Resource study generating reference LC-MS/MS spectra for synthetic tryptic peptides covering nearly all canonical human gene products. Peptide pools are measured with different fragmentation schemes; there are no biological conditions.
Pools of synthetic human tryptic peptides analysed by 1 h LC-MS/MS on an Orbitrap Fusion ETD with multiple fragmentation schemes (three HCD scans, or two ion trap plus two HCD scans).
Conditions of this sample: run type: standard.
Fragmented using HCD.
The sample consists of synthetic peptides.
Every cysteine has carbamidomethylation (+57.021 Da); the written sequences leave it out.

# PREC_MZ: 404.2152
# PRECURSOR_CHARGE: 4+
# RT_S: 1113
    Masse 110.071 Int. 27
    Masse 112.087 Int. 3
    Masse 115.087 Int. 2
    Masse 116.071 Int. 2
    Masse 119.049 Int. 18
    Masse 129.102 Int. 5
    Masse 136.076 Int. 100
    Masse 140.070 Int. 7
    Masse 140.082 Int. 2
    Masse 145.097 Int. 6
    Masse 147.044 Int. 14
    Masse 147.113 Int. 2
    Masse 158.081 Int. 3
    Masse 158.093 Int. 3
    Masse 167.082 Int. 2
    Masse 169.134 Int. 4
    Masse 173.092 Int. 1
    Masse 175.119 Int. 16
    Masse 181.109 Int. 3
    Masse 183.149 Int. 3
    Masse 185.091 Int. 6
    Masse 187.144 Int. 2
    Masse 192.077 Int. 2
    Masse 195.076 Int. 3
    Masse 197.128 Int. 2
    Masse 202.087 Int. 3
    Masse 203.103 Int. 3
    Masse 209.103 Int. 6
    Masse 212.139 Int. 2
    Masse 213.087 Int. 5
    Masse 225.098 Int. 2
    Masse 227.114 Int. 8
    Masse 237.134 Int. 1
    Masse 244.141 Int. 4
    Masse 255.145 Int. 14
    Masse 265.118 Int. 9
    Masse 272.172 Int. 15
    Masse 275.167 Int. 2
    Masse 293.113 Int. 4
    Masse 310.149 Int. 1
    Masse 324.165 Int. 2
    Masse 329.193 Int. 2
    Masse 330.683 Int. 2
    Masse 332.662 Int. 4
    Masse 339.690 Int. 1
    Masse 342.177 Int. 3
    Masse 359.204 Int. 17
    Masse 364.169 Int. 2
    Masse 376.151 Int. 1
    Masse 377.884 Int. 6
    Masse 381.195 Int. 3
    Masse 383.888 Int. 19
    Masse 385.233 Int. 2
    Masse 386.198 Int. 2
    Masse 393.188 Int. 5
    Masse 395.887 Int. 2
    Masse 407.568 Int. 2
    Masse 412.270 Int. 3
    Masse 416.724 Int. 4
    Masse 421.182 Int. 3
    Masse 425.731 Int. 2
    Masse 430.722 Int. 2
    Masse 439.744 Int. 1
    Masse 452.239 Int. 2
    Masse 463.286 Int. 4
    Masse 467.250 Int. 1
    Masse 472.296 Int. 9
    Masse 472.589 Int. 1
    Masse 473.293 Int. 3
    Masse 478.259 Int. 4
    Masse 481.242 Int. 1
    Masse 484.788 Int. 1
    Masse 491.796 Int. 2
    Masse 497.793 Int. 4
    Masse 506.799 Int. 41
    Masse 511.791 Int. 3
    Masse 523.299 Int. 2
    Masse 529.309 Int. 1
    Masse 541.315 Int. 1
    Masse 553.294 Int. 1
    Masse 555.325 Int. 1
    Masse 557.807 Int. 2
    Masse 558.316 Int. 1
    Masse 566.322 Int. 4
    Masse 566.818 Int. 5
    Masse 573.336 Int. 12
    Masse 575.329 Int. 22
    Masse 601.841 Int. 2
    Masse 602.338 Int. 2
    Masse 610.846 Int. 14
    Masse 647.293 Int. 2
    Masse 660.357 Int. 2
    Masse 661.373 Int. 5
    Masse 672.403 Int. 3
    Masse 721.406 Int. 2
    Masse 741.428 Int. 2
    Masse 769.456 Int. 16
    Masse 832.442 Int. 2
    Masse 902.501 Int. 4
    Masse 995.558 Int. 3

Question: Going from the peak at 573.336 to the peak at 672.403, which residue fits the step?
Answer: The two peaks differ by 99.067; this matches valine (V), residue mass 99.068.

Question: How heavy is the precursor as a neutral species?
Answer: 1612.832 Da, calculated as (m/z − 1.00728) × 4.

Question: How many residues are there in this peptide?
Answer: Its length is 14 residues.

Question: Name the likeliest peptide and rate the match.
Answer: YETAHSRPVTLSPR
Certainty: near certain, 99%

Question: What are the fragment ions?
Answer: 110.071 -> immonium H, 112.087 -> immonium R-NH3, 136.076 -> immonium Y, 145.097 -> internal TA-CO, 158.093 -> y1-NH3, 167.082 -> internal SP-H2O, 169.134 -> internal PV-CO, 173.092 -> internal TA, 175.119 -> y1, 181.109 -> internal AH-CO, 185.091 -> internal SP, 197.128 -> internal PV, 209.103 -> internal AH, 225.098 -> internal HS, 244.141 -> internal SR, 255.145 -> y2-NH3, 265.118 -> a2, 272.172 -> y2, 293.113 -> b2, 310.149 -> internal TAH, 342.177 -> y3-NH3, 359.204 -> y3, 376.151 -> b3-H2O, 383.888 -> y10+++, 385.233 -> y7++, 407.568 -> y11+++, 452.239 -> internal AHSR, 463.286 -> y8++, 497.793 -> y9-H2O++, 506.799 -> y9++, 555.325 -> y5-H2O, 566.322 -> y10-H2O++, 566.818 -> y10-NH3++, 573.336 -> y5, 575.329 -> y10++, 601.841 -> y11-H2O++, 602.338 -> y11-NH3++, 610.846 -> y11++, 661.373 -> y12++, 672.403 -> y6, 769.456 -> y7, 995.558 -> y9-NH3

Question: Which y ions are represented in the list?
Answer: y1, y2, y3, y5, y6, y7, y8, y9, y10, y11 and y12.

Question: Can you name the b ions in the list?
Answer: b2.